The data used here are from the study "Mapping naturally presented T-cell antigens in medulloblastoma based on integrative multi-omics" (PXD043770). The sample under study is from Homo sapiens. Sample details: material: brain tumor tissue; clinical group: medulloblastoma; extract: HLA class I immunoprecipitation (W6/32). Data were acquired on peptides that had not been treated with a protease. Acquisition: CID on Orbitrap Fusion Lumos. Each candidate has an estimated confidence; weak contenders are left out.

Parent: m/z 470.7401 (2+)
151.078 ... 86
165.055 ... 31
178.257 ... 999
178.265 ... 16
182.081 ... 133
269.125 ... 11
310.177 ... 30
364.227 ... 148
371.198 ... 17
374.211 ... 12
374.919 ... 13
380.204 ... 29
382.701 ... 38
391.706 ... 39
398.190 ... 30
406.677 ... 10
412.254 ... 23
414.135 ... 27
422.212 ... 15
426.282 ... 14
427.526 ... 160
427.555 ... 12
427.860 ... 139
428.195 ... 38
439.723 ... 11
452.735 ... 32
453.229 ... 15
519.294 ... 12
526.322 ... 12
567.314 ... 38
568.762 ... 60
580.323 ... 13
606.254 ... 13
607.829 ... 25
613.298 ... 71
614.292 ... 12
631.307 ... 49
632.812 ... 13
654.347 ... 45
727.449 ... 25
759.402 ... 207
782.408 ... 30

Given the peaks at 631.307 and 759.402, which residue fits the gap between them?
Gap of 128.095 observed, consistent with residue mass 128.095 for lysine (K).

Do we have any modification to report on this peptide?
None.

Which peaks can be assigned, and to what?
mz,ion
182.081,y1+
310.177,y2+
567.314,y5+
654.347,y6+
782.408,y7+
391.706,y7++
631.307,b7+
759.402,b8+
380.204,b8++
382.701,y7-H2O++
269.125,b3-H2O+
613.298,b7-H2O+
371.198,b8-H2O++

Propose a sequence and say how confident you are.
GTQSGSLKY (confident)

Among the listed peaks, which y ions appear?
y1, y2, y5, y6 and y7.